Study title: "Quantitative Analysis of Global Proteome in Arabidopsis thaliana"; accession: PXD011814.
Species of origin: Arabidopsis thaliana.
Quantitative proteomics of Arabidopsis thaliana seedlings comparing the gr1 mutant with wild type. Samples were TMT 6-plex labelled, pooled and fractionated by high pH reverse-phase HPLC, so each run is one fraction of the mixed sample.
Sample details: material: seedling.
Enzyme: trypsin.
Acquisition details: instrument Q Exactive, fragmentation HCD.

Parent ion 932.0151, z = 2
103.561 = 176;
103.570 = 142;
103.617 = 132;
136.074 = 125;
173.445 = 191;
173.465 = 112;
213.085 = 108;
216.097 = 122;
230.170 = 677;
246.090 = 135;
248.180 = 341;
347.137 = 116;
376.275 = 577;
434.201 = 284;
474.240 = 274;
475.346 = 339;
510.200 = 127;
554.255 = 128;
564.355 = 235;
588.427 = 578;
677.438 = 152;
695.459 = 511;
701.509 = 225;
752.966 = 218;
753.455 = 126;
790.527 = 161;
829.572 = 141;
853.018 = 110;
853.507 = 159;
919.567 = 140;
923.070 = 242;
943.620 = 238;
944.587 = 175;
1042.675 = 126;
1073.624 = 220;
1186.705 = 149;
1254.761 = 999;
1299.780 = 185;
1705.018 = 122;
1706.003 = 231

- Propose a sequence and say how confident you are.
  1. YTGGMVPDVNQIIVK(tmt), probability 99%

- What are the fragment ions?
  y9 = 1254.76, cleaved tag = 230.17, y3 = 588.43, y1 = 376.28, y2 = 475.35, y6 = 943.62, y4 = 701.51, y5 = 829.57, internal GGM = 246.09, internal PDVNQ = 554.26, b5 = 510.20, y7 = 1042.68, Y immonium = 136.07, internal TGG = 216.10, internal TGGM = 347.14